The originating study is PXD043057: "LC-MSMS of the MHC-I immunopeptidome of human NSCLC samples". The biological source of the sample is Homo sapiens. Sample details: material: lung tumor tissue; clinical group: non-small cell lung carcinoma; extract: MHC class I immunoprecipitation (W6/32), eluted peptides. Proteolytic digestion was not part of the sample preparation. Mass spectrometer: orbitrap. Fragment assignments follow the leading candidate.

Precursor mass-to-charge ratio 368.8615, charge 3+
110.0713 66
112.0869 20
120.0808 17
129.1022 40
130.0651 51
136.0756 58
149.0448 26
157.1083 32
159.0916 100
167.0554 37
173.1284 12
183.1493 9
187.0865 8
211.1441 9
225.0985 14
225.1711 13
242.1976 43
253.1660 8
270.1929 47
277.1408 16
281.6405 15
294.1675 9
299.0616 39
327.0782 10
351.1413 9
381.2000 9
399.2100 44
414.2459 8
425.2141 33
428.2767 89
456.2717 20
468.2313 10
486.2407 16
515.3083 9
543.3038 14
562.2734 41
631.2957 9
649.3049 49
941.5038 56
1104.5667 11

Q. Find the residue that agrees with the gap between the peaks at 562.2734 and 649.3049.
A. It works out to 87.0315, which fits serine (S) (residue mass 87.0320).

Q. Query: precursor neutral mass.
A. Neutral mass: 1103.563 Da; formula: (m/z − 1.00728) × 3.

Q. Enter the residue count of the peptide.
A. The peptide is 8 residues long.

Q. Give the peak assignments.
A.
425.21: y3
562.27: y4
281.64: y4^2
649.30: y5
270.19: b2
456.27: b3
543.30: b4
631.30: y5-18
253.17: b2-17
242.20: a2
428.28: a3
515.31: a4
1104.57: prec
225.10: internal SH
294.17: internal HR
381.20: internal SHR
468.23: internal SHRS
110.07: H immonium
112.09: R-17 immonium
136.08: Y immonium
159.09: W immonium

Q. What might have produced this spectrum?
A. RLWSHRSY
P(correct): 99%
Alternative assignments: n/a

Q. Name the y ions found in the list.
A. y3, y4 and y5.

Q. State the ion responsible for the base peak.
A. m/z 159.0916 is W immonium: the immonium ion of tryptophan.